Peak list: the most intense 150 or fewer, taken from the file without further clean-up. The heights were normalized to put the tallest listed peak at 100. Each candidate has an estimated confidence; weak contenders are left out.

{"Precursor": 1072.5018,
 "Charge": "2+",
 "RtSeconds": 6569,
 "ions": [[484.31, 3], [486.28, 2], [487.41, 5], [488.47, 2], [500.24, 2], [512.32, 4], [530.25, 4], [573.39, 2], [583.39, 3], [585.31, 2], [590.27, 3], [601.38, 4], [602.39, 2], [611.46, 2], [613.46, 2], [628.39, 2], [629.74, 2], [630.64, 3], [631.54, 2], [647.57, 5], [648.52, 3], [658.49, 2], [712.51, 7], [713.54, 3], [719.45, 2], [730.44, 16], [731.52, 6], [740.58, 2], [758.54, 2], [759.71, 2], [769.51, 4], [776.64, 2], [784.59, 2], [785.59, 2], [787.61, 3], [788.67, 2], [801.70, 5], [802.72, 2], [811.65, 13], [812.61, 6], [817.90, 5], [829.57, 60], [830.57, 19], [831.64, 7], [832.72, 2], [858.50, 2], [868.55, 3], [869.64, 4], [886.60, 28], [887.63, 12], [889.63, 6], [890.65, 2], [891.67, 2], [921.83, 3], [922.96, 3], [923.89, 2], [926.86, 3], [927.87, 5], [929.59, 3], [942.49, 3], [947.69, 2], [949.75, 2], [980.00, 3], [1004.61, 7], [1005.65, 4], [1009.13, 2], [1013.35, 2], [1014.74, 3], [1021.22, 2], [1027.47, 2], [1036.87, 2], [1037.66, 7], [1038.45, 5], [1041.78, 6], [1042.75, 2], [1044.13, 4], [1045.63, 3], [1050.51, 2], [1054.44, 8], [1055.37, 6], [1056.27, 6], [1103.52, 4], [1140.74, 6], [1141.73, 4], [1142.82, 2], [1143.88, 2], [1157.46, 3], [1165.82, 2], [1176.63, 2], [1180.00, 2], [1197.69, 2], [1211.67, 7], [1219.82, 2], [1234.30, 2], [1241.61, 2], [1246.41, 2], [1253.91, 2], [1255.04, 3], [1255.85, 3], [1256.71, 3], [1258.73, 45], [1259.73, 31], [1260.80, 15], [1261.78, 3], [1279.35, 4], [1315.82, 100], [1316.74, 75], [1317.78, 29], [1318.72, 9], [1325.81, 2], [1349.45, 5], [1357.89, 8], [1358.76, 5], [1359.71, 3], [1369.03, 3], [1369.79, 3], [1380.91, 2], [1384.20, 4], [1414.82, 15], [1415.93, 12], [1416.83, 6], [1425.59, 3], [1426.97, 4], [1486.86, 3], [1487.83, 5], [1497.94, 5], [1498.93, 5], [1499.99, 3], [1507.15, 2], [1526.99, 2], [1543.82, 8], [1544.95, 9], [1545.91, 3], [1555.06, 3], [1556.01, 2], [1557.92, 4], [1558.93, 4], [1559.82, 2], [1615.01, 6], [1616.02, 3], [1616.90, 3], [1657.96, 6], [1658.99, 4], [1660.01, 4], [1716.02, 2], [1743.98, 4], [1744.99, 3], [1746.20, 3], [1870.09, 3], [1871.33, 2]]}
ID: GPFVEAEVPDVDLEC(+57.02)PD(+57.02)AK
How sure: 70%
Precursor neutral mass: 2142.989 Da
Peak identities: 1315.82 = y11+ | 1316.74 = y11+ isotope | 829.57 = b8+ | 830.57 = b8+ isotope | 730.44 = b7+ | 1414.82 = y12+ | 811.65 = b8-H2O+ | 1415.93 = y12+ isotope | 1544.95 = y13+ isotope | 1543.82 = y13+ | 1004.61 = y8+ | 712.51 = b7-H2O+ | 889.63 = y7+ | 1041.78 = b10+ | 731.52 = b7+ isotope | 1140.74 = b11+ | 812.61 = b8-H2O+ isotope | 1657.96 = b15+ | 1498.93 = b14+ isotope | 1497.94 = b14+ | 487.41 = y4+ | 647.57 = y5+ | 1743.98 = y15+ | 1005.65 = y8+ isotope | 1658.99 = b15+ isotope | 512.32 = b5-H2O+ | 1141.73 = b11+ isotope | 1744.99 = y15+ isotope | 583.39 = b6-H2O+ | 713.54 = b7-H2O+ isotope | 890.65 = y7+ isotope | 1042.75 = b10+ isotope

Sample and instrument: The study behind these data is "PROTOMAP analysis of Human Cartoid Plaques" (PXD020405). The sample derives from Homo sapiens. Experimental condition: material: carotid atherosclerotic plaque tissue; clinical group: carotid atherosclerosis; method: SDS-PAGE in-gel tryptic digest, label-free LC-MS/MS; fraction: gel band 1. Digested with trypsin. For these spectra the fragmentation method was CID. Fragments were measured at unit resolution, so match them within 0.5 m/z.